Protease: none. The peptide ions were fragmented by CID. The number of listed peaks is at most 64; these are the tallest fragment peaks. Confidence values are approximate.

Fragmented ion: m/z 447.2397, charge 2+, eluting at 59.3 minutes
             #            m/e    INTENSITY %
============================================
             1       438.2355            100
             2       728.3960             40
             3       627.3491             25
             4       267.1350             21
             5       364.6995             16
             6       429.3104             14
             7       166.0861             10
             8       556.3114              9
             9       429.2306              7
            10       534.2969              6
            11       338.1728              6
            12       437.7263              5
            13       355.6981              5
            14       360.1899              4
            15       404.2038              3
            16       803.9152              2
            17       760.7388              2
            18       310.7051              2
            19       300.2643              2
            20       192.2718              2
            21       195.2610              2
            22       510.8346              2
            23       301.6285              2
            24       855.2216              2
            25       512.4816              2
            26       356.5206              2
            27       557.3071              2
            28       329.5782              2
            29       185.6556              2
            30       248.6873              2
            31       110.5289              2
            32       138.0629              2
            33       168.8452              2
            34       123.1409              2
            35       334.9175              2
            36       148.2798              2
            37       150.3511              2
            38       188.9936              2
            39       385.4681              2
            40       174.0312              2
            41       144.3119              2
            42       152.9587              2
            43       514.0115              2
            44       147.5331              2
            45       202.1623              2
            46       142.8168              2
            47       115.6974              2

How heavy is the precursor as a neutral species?
By the relation M = (m/z − 1.00728) × 2, M is 892.465 Da.

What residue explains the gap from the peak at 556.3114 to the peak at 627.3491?
They sit 71.0377 apart, and that matches alanine (A) (residue mass 71.0371).

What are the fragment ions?
166.0861 (y_1+); 267.1350 (y_2+); 338.1728 (y_3+); 534.2969 (y_5+); 360.1899 (b_4+); 556.3114 (b_6+); 627.3491 (b_7+); 728.3960 (b_8+); 364.6995 (b_8++); 355.6981 (b_8-H2O++); 438.2355 (parent-H2O++)

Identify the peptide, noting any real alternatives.
KSGSPVATF
How sure: near certain